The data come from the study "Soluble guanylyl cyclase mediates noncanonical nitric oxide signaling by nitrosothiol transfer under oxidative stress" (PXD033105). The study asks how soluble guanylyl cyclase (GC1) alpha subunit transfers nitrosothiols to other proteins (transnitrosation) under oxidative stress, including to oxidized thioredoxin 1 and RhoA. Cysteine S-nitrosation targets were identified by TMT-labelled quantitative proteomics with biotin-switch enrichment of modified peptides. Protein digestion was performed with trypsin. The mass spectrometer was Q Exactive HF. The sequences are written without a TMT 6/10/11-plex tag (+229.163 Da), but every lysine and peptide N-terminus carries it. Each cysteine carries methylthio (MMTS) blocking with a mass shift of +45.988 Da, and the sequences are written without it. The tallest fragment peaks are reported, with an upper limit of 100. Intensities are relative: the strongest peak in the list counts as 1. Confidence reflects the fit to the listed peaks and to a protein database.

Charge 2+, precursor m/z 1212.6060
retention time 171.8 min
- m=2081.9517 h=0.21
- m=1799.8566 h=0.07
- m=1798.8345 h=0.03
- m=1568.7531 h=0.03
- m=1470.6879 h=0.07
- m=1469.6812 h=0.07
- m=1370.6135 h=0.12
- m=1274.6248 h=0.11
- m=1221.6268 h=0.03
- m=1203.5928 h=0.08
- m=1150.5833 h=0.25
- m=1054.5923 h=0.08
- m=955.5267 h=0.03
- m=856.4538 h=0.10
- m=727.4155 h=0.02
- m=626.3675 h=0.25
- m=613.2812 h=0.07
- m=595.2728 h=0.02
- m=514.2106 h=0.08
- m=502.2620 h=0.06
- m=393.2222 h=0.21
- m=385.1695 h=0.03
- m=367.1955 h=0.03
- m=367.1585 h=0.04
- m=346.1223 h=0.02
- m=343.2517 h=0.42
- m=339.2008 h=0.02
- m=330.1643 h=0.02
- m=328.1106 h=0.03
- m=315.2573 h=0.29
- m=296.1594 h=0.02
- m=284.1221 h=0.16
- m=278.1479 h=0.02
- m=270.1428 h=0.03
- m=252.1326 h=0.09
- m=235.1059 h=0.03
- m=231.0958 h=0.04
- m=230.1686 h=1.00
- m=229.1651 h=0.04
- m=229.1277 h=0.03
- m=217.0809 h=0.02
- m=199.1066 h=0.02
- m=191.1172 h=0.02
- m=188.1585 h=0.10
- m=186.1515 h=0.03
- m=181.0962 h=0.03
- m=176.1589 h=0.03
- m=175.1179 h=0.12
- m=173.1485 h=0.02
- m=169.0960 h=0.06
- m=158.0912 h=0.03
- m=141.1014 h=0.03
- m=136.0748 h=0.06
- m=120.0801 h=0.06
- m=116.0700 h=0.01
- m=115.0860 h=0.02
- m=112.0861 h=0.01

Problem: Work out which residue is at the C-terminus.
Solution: R = arginine.

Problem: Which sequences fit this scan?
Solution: LPADTEVVCAPPTAYIDFAR
ID confidence: 99%

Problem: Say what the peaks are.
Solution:
y1: 175.1179
y3: 393.2222
y10: 1150.5833
y11: 1221.6268
y12: 1370.6135
y13: 1469.6812
y14: 1568.7531
y16: 1798.8345
y19: 2081.9517
b1: 343.2517
b4: 626.3675
b5: 727.4155
b6: 856.4538
b7: 955.5267
b8: 1054.5923
b9: 1203.5928
b10: 1274.6248
y1-NH3: 158.0912
y2-NH3: 229.1277
a1: 315.2573
internal-PA-CO: 141.1014
internal-PA: 169.0960
internal-PT-H2O: 181.0962
internal-PT: 199.1066
internal-DT: 217.0809
internal-TE: 231.0958
internal-AY: 235.1059
internal-PTA-H2O: 252.1326
internal-PTA: 270.1428
internal-PPT-H2O: 278.1479
internal-PAD: 284.1221
internal-PPT: 296.1594
internal-DTE-H2O: 328.1106
internal-TEV: 330.1643
internal-DTE: 346.1223
internal-APPT: 367.1955
internal-PADT: 385.1695
internal-PADTE: 514.2106
internal-PADTEV: 613.2812
immonium R-NH3: 112.0861
immonium F: 120.0801
immonium Y: 136.0748
whole tag: 230.1686
y13 M+1: 1470.6879

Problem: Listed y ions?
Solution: y1, y3, y10, y11, y12, y13, y14, y16 and y19.

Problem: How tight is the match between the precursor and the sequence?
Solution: Since the calculated m/z is 1212.6107, the error works out to -3.9 ppm.

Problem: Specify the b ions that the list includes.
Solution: b1, b4, b5, b6, b7, b8, b9 and b10.

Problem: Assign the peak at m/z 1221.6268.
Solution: m/z 1221.6268 = y11; the last 11 residues (APPTAYIDFAR), charge 1+.